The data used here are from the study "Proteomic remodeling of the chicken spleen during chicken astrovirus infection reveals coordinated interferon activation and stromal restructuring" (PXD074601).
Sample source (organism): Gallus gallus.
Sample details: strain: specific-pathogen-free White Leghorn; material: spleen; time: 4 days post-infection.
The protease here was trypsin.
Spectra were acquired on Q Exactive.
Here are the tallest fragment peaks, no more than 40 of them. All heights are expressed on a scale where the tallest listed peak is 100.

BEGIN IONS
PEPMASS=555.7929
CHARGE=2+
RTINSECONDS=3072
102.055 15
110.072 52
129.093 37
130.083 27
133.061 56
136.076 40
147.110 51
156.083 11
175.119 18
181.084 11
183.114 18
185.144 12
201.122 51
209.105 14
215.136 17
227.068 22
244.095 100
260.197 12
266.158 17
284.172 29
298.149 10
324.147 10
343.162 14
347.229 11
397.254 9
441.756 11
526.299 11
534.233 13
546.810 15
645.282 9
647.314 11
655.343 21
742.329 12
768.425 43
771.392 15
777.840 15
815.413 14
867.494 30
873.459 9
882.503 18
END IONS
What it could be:
1. DQVLEELHK, probability 0.99
Error: -0.4 ppm; Explained intensity: 38%; Backbone bonds with an ion: 6 of 8; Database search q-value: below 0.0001; Observed mass: 1109.571 Da; Stretches of unproven order: D1-Q2, H8-K9
Labelled peaks:
244.095: b2
110.072: immonium H
768.425: y6
867.494: y7
284.172: y2
227.068: b2-NH3
655.343: y5
102.055: immonium E
343.162: b3
526.299: y4
397.254: y3